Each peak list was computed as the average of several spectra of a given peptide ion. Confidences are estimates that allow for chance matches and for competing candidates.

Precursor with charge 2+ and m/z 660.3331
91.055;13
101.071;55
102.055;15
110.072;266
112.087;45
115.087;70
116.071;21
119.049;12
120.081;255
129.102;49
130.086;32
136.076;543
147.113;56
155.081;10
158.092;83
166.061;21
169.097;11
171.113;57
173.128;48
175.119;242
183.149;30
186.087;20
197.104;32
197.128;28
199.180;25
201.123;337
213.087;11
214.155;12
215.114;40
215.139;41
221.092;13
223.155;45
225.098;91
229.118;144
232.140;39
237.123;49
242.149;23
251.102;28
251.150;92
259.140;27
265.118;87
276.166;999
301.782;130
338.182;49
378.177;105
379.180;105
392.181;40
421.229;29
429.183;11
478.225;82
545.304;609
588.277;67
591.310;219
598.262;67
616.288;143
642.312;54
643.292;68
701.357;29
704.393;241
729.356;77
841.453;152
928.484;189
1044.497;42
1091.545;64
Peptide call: DLYSHLLSDTR
Match confidence: very high
Also possible: none
Molecular formula: C57H90N16O20
Monoisotopic mass: 1318.6517 Da
Matched intensity: 64%
Backbone bonds with an ion: 8 of 10
Protein: Phosphoenolpyruvate-dependent phosphotransferase system (ptsP, P37177)
Fragment annotation: imm(H) = 110.072, imm(R-NH3) = 112.087, imm(Y) = 136.076, y1-NH3 = 158.092, y1 = 175.119, int SH-CO = 197.104, a2 = 201.123, int HL-CO = 223.155, int SH = 225.098, b2 = 229.118, int YS = 251.102, int HL = 251.150, y2-NH3 = 259.140, y2 = 276.166, int SHL = 338.182, b3 = 392.181, y7++ = 421.229, y4 = 478.225, y5 = 591.310, b5-H2O = 598.262, a6 = 701.357, y6 = 704.393, b6 = 729.356, y7 = 841.453, y8 = 928.484, b9 = 1044.497, y9 = 1091.545

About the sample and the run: Species sampled: Escherichia coli. Method used for fragmentation: HCD.